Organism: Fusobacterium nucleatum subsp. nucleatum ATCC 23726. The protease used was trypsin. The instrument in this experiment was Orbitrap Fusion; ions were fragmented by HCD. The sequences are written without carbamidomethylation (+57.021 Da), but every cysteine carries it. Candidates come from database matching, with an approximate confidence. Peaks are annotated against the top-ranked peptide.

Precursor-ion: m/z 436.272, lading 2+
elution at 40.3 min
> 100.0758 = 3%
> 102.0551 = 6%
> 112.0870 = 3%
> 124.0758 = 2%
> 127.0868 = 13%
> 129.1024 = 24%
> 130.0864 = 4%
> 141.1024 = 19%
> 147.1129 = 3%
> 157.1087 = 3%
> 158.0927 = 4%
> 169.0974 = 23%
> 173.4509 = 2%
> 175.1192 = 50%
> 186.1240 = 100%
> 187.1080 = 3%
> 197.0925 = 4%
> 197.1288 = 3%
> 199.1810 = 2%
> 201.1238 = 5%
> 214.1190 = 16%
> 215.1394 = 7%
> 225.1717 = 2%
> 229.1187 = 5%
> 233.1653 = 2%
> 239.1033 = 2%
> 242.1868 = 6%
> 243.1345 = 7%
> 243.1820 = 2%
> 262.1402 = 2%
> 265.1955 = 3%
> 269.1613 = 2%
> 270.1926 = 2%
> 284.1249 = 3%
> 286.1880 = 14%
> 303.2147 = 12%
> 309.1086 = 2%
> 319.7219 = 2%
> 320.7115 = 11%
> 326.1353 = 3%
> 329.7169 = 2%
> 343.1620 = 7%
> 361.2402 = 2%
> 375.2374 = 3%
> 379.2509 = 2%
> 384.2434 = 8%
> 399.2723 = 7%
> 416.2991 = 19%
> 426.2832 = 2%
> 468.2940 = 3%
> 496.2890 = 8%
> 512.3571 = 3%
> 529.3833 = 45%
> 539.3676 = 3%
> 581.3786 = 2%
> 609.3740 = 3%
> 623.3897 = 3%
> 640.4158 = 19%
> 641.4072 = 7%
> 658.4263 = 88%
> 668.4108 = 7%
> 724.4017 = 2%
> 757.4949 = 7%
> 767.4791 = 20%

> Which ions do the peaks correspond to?
m/z 175.12: y1 +R
m/z 303.21: y2 +K
m/z 416.30: y3 +L
m/z 529.38: y4 +L
m/z 265.20: y4^2+
m/z 658.43: y5 +E
m/z 329.72: y5^2+
m/z 757.49: y6 +V
m/z 379.25: y6^2+
m/z 214.12: b2 +NV
m/z 343.16: b3 +E
m/z 157.11: y1-H2O
m/z 158.09: y1-NH3
m/z 286.19: y2-NH3
m/z 399.27: y3-NH3
m/z 512.36: y4-NH3
m/z 640.42: y5-H2O
m/z 320.71: y5-H2O^2+
m/z 197.09: b2-NH3
m/z 326.14: b3-NH3
m/z 186.12: a2
m/z 201.12: int(VE-CO)
m/z 215.14: int(EL-CO)
m/z 229.12: int(VE)
m/z 242.19: int(LK)
m/z 243.13: int(EL)
m/z 102.06: imm. E
m/z 112.09: imm. R-NH3

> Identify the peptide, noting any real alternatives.
1. NVELLKR, high